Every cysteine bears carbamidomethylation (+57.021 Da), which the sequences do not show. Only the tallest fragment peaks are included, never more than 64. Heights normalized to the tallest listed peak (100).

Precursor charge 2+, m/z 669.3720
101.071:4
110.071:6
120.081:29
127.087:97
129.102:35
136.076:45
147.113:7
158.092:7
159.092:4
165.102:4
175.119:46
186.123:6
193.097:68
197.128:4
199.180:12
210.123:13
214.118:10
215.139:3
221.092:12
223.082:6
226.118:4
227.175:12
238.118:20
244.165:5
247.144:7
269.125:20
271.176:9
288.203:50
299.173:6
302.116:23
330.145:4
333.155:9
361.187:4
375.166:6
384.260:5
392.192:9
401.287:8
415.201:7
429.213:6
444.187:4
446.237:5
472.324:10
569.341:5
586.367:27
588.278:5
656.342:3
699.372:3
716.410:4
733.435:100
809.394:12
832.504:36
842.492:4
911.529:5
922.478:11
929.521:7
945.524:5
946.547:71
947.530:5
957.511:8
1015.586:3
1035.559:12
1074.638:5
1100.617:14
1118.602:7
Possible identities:
* (carb)-GYKNVFNALIR 0.90
* GYK(carb)NVFNALIR 0.05
Positional isomers that this scan does not fully resolve.
Modified residues: carbamylation on the N-terminus
Formula: C61H96N18O16
Calculated mass: 1336.7252 Da
Precursor error: +3.2 ppm
Protein: Mitochondrial 2-oxoglutarate/malate carrier protein (SLC25A11, Q02978)
Measured neutral mass: 1336.729 Da
Residues the ladder does not order: G1-Y2
Annotation for the leading candidate:
immonium F 120.081
immonium Y 136.076
y1-NH3 158.092
y1 175.119
internal-NV-CO 186.123
internal-LI-CO 199.180
internal-NV 214.118
internal-LI 227.175
internal-VF 247.144
y2-NH3 271.176
y2 288.203
internal-NAL 299.173
internal-FNA 333.155
internal-NVF 361.187
b3-NH3 375.166
y3-NH3 384.260
b3 392.192
y3 401.287
internal-FNAL 446.237
y4 472.324
y5-NH3 569.341
y5 586.367
b5-NH3 588.278
y6-NH3 716.410
y6 733.435
y7 832.504
y8-NH3 929.521
y8 946.547
y9 1074.638

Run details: The sample was prepared from Homo sapiens. Sample conditions: clinical group: histologically normal; time: adult; material: CD4+ T cells; extract: SDS-PAGE gel protein fractionation; method: gel fractionation, LTQ Orbitrap Velos; fraction: 16. The digesting enzyme was trypsin. Frag. method: HCD.